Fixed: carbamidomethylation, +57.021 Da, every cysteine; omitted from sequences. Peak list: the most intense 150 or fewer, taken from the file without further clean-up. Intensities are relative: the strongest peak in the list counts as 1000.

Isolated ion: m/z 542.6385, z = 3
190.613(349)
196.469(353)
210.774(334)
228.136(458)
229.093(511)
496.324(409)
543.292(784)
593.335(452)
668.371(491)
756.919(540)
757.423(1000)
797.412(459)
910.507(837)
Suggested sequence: INNVFKLEGDHLVK (almost certain)
Matched intensity: 60%
Backbone bonds with an ion: 7 of 13
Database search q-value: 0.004
Species: Ramazzottius varieornatus
Explained peaks: 228.14 b2, 229.09 int. NN, 496.32 y4, 593.34 y10²⁺, 668.37 y6, 756.92 y13²⁺, 797.41 y7, 910.51 y8

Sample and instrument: Species in the dataset: Ramazzottius varieornatus and Hypsibius exemplaris. Sample details: material: storage cells; treatment: starved 48 h. Digested with trypsin. Fragmentation: HCD; instrument: Orbitrap Exploris 480.